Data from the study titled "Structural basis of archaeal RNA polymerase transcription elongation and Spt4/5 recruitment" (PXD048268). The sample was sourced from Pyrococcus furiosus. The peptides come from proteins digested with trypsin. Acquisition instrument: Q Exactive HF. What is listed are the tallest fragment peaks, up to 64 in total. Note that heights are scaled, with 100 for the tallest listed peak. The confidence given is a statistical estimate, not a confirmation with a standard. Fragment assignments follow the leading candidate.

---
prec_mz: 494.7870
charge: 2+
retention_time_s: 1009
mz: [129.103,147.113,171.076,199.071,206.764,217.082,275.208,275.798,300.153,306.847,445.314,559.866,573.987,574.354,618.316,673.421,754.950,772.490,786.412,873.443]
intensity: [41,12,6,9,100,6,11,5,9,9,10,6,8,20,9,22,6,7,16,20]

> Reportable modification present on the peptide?
Nope.

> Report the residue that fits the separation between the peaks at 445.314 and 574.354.
The residue matching the gap of 129.040 is glutamate (E), residue mass 129.043.

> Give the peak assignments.
147.113 → y1
275.208 → y2
445.314 → y4
574.354 → y5
673.421 → y6
772.490 → y7
217.082 → b2
129.103 → y1-H2O
199.071 → b2-H2O
300.153 → VEA internal

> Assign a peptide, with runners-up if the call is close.
ESVVEAVKK, probability 99%

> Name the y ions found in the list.
y1, y2, y4, y5, y6 and y7.